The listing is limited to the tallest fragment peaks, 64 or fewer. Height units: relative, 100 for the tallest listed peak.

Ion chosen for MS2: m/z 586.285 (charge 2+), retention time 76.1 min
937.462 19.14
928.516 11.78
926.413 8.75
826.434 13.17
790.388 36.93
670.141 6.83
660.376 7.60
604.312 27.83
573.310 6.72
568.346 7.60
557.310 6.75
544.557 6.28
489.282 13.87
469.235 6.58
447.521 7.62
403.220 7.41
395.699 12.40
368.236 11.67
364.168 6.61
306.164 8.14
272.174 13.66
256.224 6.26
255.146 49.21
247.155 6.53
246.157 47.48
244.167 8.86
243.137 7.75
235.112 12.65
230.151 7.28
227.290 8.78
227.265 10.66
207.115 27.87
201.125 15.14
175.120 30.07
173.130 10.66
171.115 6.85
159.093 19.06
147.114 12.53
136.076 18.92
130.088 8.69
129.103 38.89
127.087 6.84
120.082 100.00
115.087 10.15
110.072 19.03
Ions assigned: y1 = 175.120, y2 = 246.157, y4 = 489.282, y5 = 604.312, y6 = 790.388, y6^2 = 395.699, y7 = 937.462, y7^2 = 469.235, b2 = 235.112, b7 = 926.413, b3-H2O = 364.168, a2 = 207.115, F immonium = 120.082, W immonium = 159.093
Best candidate: FSFWDKDAR (near certain)
Modified residues: none | Molecular formula: C55H74N14O15 | Bonds covered: 6 of 8 | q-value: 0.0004 | From protein: mRNA export factor RAE1 (RAE1, P78406) | Organism: Homo sapiens | Observed mass: 1170.555 Da

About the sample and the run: The biological source of the sample is Homo sapiens. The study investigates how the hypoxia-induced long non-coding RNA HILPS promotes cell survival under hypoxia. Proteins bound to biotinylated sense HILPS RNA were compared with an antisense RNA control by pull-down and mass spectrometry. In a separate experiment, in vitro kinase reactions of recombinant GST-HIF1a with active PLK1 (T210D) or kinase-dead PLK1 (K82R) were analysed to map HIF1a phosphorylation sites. Sample details: material: RNA pull-down eluate; treatment: bait: biotinylated sense HILPS RNA. The protease used was trypsin. Note that the data were acquired on Q Exactive with HCD fragmentation.